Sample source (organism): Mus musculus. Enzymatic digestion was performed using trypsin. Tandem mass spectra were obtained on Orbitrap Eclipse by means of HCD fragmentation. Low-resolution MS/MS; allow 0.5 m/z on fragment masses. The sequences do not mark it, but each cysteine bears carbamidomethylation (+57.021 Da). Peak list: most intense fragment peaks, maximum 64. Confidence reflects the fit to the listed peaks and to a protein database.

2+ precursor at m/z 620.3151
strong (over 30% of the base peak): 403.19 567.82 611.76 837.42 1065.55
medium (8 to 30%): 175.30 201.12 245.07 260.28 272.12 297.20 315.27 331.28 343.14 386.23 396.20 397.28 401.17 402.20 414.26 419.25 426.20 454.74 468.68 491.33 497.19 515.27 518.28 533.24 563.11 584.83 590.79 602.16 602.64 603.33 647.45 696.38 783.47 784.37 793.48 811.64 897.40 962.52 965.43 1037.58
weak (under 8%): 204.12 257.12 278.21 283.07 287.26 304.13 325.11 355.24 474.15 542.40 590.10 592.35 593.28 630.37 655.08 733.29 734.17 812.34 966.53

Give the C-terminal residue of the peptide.
Arginine, R.

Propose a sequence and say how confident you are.
1. RWIHEDVER, probability 99%

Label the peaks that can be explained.
y2-NH3 at 287.26; b4(2+) at 297.20; y2 at 304.13; a2 or y5-H2O(2+) at 315.27; b2-H2O at 325.11; b2 at 343.14; y3-NH3 at 386.23; y3 at 403.19; y4 at 518.28; b8(2+) or y8-H2O(2+) at 533.24; y8(2+) at 542.40; b4 at 593.28; precursor-H2O(2+) at 611.76; y5-NH3 at 630.37; y6 at 784.37; b6 at 837.42; y7 at 897.40; b8 at 1065.55

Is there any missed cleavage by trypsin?
1, after R1.

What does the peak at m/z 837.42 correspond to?
Peak at m/z 837.42, assigned b6: the first 6 residues (RWIHED), charge 1+.

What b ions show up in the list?
b2, b4, b6 and b8.